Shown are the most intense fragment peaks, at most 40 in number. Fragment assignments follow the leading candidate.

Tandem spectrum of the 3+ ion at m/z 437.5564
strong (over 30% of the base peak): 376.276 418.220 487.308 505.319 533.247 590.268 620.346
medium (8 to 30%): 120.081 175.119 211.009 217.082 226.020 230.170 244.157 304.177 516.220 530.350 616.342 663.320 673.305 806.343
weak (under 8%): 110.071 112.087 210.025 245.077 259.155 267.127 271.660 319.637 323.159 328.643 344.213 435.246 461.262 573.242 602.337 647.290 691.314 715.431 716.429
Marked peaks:
ion	m/z
y1	376.28
y2	505.32
y3	620.35
b2	304.18
b3	418.22
b4	533.25
b4++	267.13
b5	590.27
b6	691.31
b7	806.34
y2-H2O	487.31
y2-H2O++	244.16
y3-H2O	602.34
b4-NH3	516.22
b5-NH3	573.24
b6-H2O	673.31
a6	663.32
int TD	217.08
int DE	245.08
immonium R-NH3	112.09
immonium F	120.08
intact tag	230.17
Peptide matches: {"RFNDGTDEK(+229.16)": 0.99}
PTMs: a TMT 6/10/11-plex tag on K9
Formula: C52[13C]4H88N15[15N]O20
Calculated mass: 1309.6465 Da
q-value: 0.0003
Source protein: ATP synthase F(1) complex subunit alpha, mitochondrial (Atp5f1a, Q03265)
Location: 231-239
Organism: Mus musculus
Order not shown by the fragments: R1-F2

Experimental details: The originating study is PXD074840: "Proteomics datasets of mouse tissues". Biological source: Mus musculus. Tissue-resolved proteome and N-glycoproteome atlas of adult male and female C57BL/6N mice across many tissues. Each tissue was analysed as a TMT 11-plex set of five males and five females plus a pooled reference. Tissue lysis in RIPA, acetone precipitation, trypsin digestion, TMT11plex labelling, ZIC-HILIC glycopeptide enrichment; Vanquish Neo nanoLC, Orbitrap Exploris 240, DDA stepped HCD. Sample details: strain: C57BL/6N; sex: male and female mixed in TMT set. The digesting enzyme was trypsin. Measured on Orbitrap Exploris 240 (HCD).